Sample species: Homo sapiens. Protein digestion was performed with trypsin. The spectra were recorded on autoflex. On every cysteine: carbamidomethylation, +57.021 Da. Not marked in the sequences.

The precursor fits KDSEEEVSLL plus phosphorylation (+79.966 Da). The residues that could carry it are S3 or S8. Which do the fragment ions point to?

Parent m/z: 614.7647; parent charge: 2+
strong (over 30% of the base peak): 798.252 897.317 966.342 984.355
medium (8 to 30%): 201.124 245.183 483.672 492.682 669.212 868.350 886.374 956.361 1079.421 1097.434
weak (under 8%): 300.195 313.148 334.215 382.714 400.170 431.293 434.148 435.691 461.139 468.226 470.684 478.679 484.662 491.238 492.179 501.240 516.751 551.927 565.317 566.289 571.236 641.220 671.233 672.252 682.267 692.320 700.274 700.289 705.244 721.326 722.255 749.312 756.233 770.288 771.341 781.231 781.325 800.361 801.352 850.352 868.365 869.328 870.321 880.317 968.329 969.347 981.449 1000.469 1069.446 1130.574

With the modification on S3 there is a fit to b5 at 669.212, b6 at 798.252 and b7 at 897.317; with it on S8 there is not. Assigned site S3: KDS(+79.97)EEEVSLL.

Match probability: 99%
Peak identities: 201.124 -> int SL; 245.183 -> y2; 313.148 -> b3-H3PO4; 400.170 -> b7-H3PO4++; 431.293 -> y4; 483.672 -> b8-H2O++; 492.682 -> b8++; 571.236 -> b5-H3PO4; 641.220 -> a5; 669.212 -> b5; 700.274 -> b6-H3PO4; 781.231 -> b6-NH3; 798.252 -> b6; 869.328 -> a7; 886.374 -> b8-H3PO4; 897.317 -> b7; 956.361 -> a8; 966.342 -> b8-H2O; 984.355 -> b8; 1069.446 -> a9; 1079.421 -> b9-H2O; 1097.434 -> b9